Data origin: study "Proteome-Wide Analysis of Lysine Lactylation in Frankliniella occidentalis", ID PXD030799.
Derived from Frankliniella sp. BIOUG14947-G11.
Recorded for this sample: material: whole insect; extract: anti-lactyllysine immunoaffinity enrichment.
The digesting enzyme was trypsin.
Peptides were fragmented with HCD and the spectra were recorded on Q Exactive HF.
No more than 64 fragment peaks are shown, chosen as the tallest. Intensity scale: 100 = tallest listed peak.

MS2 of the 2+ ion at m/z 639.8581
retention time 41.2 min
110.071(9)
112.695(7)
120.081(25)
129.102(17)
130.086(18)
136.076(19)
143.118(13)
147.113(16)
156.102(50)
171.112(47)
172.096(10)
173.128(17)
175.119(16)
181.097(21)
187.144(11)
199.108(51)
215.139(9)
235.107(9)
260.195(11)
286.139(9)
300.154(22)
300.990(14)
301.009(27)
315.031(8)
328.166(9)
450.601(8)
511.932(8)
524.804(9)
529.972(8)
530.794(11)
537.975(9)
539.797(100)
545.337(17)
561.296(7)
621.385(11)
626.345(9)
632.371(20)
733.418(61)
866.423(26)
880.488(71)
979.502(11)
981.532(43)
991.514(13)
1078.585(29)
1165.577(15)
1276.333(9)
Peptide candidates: {"LSPTFTSGK[Lactyl]LR": "90%"}
Modifications: lactylation on K9 | Chemical formula: C57H95N15O18 | Calculated mass: 1277.6980 Da | Matched intensity: 57% | Bonds covered: 8 of 10 | Observed mass: 1277.702 Da | Stretches of unproven order: L1-S2, G8-K9
Fragment annotation:
ion	m/z
y1	175.12
y4	545.34
y5	632.37
y6	733.42
y7	880.49
y8	981.53
y9	1078.59
y9^2	539.80
b9	991.51
y9-H2O^2	530.79
a2	173.13
internal-PT-CO	171.11
internal-PT-H2O	181.10
internal-PT	199.11
internal-SPT	286.14
immonium F	120.08